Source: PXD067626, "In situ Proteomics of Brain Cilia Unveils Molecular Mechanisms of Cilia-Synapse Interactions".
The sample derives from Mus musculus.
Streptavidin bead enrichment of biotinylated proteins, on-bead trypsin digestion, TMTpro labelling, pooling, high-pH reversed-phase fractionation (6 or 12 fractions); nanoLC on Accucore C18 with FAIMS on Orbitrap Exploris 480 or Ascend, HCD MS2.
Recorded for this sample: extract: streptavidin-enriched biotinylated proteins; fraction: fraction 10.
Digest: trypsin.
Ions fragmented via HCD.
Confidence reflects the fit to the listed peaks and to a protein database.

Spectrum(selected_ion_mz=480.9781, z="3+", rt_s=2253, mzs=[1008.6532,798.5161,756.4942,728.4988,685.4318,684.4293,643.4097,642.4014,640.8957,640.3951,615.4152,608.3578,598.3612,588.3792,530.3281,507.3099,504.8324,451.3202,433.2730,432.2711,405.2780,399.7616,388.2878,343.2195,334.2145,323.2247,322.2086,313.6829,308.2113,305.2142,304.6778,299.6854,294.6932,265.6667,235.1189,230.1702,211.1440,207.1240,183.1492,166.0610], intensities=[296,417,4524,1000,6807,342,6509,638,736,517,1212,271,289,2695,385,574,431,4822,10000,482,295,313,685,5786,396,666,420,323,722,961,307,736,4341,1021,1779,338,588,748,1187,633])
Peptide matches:
1. [TMTpro]-QPLLPHK[TMTpro] (99%)
Precursor error: +1.0 ppm; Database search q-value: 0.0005; Precursor neutral mass: 1439.912 Da
Fragment ions: y(1) +K[TMTpro] (451.3202); y(2) +H (588.3792); y(2)^2 (294.6932); y(3) +P (685.4318); y(3)^2 (343.2195); y(4) +L (798.5161); y(4)^2 (399.7616); y(6) +PL (1008.6532); y(6)^2 (504.8324); b(1) +[TMTpro]-Q (433.2730); b(2) +P (530.3281); b(3) +L (643.4097); b(4) +L (756.4942); a(1) (405.2780); a(3) (615.4152); a(4) (728.4988); internal PL-28 (183.1492); internal PH-28 (207.1240); internal PL (211.1440); internal PH (235.1189); whole tag (305.2142)